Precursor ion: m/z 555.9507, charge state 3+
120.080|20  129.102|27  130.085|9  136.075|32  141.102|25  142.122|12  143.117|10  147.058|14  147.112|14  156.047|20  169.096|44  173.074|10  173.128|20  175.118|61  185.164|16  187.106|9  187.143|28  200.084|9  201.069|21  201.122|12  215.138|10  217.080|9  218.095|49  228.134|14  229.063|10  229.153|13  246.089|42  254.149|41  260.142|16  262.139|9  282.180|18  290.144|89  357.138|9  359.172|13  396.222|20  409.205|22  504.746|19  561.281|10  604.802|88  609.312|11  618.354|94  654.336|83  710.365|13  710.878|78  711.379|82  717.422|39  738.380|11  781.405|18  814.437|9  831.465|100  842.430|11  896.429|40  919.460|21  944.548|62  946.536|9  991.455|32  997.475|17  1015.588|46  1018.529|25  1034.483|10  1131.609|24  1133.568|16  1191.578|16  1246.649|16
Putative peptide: AC(+71.04)LVSLGYNIRDDR
Certainty: 75%
Next best: none in contention
Peak annotations: 136.075 -> imm(Y); 175.118 -> y1; 218.095 -> a2; 246.089 -> b2; 290.144 -> y2; 359.172 -> b3; 504.746 -> y8^2; 604.802 -> y10^2; 654.336 -> y11^2; 710.878 -> y12^2; 711.379 -> y12^2 isotope; 991.455 -> y8-NH3; 1191.578 -> y10-NH3

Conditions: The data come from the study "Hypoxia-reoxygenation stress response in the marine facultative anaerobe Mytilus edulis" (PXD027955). The specimen is from Mytilus edulis. The sample: material: digestive gland mitochondria; extract: phosphoprotein enrichment; treatment: hypoxia-reoxygenation (10 min anoxia, 15 min reoxygenation). Digestion enzyme: trypsin. The measurements were made on Q Exactive.